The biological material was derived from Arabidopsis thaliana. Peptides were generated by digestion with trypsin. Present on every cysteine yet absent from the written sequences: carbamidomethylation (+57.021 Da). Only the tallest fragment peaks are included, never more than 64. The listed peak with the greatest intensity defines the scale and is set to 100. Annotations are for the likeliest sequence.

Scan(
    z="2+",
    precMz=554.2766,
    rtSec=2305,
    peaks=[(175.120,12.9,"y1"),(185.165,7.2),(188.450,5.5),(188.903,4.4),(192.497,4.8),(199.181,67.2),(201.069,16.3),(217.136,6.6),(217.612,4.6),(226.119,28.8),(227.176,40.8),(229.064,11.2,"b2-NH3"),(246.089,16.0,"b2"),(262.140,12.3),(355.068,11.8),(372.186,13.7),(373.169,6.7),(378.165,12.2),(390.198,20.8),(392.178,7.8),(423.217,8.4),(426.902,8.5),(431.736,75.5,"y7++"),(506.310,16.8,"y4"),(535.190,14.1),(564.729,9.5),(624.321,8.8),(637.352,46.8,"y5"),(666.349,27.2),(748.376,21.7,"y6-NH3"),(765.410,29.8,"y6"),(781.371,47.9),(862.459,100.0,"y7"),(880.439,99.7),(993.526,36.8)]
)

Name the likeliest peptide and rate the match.
MNPQMAFIR - confident, 99%

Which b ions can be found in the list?
b2.

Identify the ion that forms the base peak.
Peak at m/z 862.459, assigned y7: the last 7 residues (PQMAFIR), charge 1+.

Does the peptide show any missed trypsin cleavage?
It has none.

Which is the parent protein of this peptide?
Sterol carrier protein 2 (SCP2, Q9FMN0), residues 89 to 97.